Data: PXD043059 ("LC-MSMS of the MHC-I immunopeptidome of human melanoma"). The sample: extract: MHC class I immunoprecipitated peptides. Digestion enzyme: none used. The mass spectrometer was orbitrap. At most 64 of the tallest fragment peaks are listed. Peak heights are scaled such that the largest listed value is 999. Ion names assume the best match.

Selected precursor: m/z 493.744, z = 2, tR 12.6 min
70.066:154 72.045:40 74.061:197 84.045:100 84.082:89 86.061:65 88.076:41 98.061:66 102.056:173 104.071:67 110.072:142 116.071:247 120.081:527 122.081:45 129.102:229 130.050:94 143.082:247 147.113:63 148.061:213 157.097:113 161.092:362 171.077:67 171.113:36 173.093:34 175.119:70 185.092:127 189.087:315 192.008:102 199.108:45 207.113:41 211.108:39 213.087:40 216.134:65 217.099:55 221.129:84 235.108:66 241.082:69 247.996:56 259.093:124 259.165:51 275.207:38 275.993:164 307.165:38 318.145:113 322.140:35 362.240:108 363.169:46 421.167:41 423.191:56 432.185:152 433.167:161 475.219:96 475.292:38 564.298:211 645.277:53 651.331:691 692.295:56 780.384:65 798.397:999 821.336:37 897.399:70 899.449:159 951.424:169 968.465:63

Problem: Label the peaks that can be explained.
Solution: [(74.06, "T immonium"), (84.08, "K-NH3 immonium"), (120.08, "F immonium"), (129.10, "y1-H2O"), (147.11, "y1"), (161.09, "a2"), (171.08, "b2-H2O"), (189.09, "b2"), (207.11, "internal FS-CO"), (216.13, "internal SK"), (235.11, "internal FS"), (275.21, "y2"), (318.15, "b3-H2O"), (322.14, "internal FSS"), (362.24, "y3"), (423.19, "b4"), (564.30, "y5"), (651.33, "y6"), (780.38, "y7-H2O"), (798.40, "y7"), (899.45, "y8")]

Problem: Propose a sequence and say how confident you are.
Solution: STFSSDSKK
How sure: almost certain

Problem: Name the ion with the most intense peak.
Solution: The ion observed at m/z 798.397 is y7. It represents the last 7 residues (FSSDSKK), charge 1+.

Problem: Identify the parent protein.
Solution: U3 small nucleolar RNA-associated protein 18 homolog (UTP18, Q9Y5J1), residues 388 to 396.

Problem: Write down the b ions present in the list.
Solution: b2 and b4.

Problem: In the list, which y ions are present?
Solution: y1, y2, y3, y5, y6, y7 and y8.